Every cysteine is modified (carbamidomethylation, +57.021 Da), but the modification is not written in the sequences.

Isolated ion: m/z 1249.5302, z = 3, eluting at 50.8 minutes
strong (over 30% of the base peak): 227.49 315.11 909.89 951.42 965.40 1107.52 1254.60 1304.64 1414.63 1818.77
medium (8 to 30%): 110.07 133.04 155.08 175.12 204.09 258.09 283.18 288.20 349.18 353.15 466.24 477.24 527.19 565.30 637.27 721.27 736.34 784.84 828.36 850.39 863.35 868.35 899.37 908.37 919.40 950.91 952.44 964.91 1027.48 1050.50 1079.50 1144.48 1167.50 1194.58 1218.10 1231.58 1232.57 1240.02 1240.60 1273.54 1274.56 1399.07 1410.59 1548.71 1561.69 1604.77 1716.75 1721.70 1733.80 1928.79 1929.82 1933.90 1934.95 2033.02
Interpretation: GPCPDGHFYLEHSASCLPCFCFGVTNVCQSSR
How sure: firm, 99%
Mods: only the fixed ones
Chemical formula: C159H232N46O50S5
Error: +1.6 ppm
Share of listed intensity explained: 60%
Backbone bonds with an ion: 25 of 31
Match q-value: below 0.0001
Protein match: Basement membrane-specific heparan sulfate proteoglycan core protein (HSPG2, A0AAA9TDR0)
Residues: 504-535
Taxon: Bos taurus
Residues whose order the peaks leave open: G1-P2, P4-D5, G6-H7, Y9-L10, S13-A14
Peak identities: imm. H 110.07, imm. C(cam) 133.04, b(2)+ 155.08, y(1)+ 175.12, int PC 258.09, b(3)+ 315.11, y(3)+ 349.18, y(4)+ 477.24, b(5)+ 527.19, y(5)+ 637.27, b(7)+ 721.27, y(6)+ 736.34, b(14)++ 784.84, b(15)++ 828.36, y(7)+ 850.39, b(8)+ 868.35, b(16)-H2O++ 899.37, b(16)++ 908.37, y(15)++ 909.89, y(8)+ 951.42, b(17)++ 964.91, y(9)+ 1050.50, y(10)+ 1107.52, b(10)+ 1144.48, y(11)+ 1254.60, b(11)+ 1273.54, b(12)+ 1410.59, y(12)+ 1414.63, y(13)+ 1561.69, y(29)++ 1716.75, y(14)+ 1721.70, y(15)+ 1818.77, b(17)+ 1928.79

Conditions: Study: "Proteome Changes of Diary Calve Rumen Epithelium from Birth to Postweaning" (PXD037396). The sample material stems from Bos taurus. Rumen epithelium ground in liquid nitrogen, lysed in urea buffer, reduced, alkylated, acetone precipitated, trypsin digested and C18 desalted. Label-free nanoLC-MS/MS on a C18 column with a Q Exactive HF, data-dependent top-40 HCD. Sample conditions: strain: Holstein; material: rumen epithelium. Protein cleavage by trypsin. Instrument and fragmentation method: Q Exactive HF, HCD.